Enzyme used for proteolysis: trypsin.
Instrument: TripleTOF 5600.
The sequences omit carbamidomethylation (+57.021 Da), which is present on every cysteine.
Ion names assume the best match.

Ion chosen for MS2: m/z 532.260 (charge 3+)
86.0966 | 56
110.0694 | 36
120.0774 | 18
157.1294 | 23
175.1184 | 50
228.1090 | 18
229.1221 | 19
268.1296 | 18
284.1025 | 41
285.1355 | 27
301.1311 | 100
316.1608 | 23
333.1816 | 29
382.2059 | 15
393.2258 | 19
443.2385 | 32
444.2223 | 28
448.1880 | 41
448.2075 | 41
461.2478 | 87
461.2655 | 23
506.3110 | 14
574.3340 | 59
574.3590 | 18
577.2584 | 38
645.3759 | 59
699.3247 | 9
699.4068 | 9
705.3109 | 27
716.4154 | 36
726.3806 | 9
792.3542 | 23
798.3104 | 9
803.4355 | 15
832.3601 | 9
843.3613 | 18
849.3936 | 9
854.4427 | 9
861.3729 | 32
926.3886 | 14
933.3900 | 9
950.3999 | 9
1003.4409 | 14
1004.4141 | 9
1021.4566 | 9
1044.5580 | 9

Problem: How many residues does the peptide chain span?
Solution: 14 residues in total.

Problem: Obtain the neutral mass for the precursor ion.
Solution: Mass (neutral) 1593.758 Da, computed as (m/z − 1.00728) × 3.

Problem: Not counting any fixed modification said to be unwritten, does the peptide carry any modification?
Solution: No.

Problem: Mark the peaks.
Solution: 175.1184 = y1+, 333.1816 = y3+, 461.2478 = y4+, 574.3340 = y5+, 645.3759 = y6+, 716.4154 = y7+, 803.4355 = y8+, 301.1311 = b2+, 448.2075 = b3+, 705.3109 = b5+, 950.3999 = b8+, 1021.4566 = b9+, 316.1608 = y3-NH3+, 443.2385 = y4-H2O+, 444.2223 = y4-NH3+, 393.2258 = y8-H2O++, 861.3729 = b7-H2O+, 933.3900 = b8-NH3+, 1003.4409 = b9-H2O+, 1004.4141 = b9-NH3+, 285.1355 = HF internal, 86.0966 = Imm-L/I, 110.0694 = Imm-H

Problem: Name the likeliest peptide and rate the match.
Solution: YHFEQSSAAIQSAR, probability 0.99

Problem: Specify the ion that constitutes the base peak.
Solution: At m/z 301.1311: b2+, corresponding to the first 2 residues (YH), charge 1+.

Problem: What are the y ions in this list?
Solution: y1, y3, y4, y5, y6, y7 and y8.

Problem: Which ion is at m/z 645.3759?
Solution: m/z 645.3759 = y6+; the last 6 residues (AIQSAR), charge 1+.

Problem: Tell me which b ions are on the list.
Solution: b2, b3, b5, b8 and b9.